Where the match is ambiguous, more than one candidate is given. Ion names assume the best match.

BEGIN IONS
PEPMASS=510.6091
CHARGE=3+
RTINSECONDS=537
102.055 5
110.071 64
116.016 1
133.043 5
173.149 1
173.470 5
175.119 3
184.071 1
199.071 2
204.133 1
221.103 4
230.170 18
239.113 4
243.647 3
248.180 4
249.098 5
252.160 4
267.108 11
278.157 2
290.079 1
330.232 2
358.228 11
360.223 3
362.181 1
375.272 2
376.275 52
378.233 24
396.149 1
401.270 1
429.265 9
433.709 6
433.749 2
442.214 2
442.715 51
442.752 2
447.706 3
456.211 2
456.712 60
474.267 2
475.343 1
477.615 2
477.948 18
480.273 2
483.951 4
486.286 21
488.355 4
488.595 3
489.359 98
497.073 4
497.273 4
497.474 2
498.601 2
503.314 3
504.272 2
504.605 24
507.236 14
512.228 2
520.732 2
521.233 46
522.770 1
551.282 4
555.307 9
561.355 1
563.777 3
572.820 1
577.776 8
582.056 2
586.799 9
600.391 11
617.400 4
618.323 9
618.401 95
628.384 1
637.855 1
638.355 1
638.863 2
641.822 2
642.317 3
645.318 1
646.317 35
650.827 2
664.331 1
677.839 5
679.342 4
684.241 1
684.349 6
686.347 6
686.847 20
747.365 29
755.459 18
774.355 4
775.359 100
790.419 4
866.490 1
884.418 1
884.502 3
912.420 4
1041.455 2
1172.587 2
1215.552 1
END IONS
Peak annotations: 376.275 [y1], 489.359 [y2], 618.401 [y3], 755.459 [y4], 378.233 [y4²⁺], 884.502 [y5], 442.752 [y5²⁺], 522.770 [y6²⁺], 551.282 [y7²⁺], 1172.587 [y8], 586.799 [y8²⁺], 358.228 [b1], 429.265 [b2], 486.286 [b3], 646.317 [b4], 775.359 [b5], 912.420 [b6], 456.712 [b6²⁺], 1041.455 [b7], 521.233 [b7²⁺], 577.776 [b8²⁺], 600.391 [y3-H2O], 866.490 [y5-H2O], 433.749 [y5-H2O²⁺], 447.706 [b6-H2O²⁺], 512.228 [b7-H2O²⁺], 330.232 [a1], 401.270 [a2], 618.323 [a4], 747.365 [a5], 884.418 [a6], 504.605 [p-H2O³⁺], 239.113 [internal-EH-CO], 249.098 [internal-EH-H2O], 267.108 [internal-EH], 290.079 [internal-C[Carbamidomethyl]E], 396.149 [internal-EHE], 102.055 [immonium E], 110.071 [immonium H], 133.043 [immonium C(cam)], 230.170 [whole tag]
Peptide matches:
1) [TMT6plex]-QAGC[Carbamidomethyl]EHELK[TMT6plex]	99%
Elemental formula: C59[13C]8H110N16[15N]2O20S
Monoisotopic mass: 1528.8074 Da
Bonds covered: 8 of 8
Protein's organism: Chaetomium thermophilum
Neutral mass: 1528.805 Da
Order not fixed by the main ion series: none

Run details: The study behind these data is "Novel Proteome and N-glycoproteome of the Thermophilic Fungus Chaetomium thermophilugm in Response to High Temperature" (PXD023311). Taxonomy: Thermochaetoides thermophila. Experimental condition: strain: CGMCC 3.17990; material: mycelium; medium: CCM medium; time: 3 days growth; temperature: 30, 50 and 55 °C mixed in one TMT set; fraction: 7. Cleavage enzyme: trypsin. Recorded with HCD fragmentation (instrument: Q Exactive Plus).